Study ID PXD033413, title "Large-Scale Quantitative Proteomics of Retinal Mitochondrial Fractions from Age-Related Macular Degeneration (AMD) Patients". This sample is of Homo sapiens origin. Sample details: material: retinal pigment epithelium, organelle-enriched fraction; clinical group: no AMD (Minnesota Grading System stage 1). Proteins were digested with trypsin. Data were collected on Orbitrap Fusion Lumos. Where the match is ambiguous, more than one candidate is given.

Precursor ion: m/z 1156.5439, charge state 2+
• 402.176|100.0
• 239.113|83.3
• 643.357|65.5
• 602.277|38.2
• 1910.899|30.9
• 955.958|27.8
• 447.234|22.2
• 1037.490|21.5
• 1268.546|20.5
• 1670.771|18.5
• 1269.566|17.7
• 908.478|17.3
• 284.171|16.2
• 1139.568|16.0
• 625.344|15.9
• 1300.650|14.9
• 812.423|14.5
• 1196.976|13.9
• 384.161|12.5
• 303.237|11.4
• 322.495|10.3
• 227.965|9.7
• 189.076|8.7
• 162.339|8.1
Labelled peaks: 284.171 y2; 447.234 y3; 643.357 y5; 908.478 y7; 1300.650 y10; 1910.899 y16; 955.958 y16++; 1037.490 y17++; 239.113 b2; 402.176 b3; 384.161 b3-H2O
Putative IDs:
* THYPAQQGEYQTHQPVYHK - 90%
Modifications: none; Calculated mass: 2311.0770 Da; Precursor mass error: -1.6 ppm; Bond coverage: 7 of 18; From protein: BAG family molecular chaperone regulator 3 (BAG3, O95817); Residues whose order the peaks leave open: T1-H2, P4-E9, Y10-T12, H13-Q14, P15-V16, H18-K19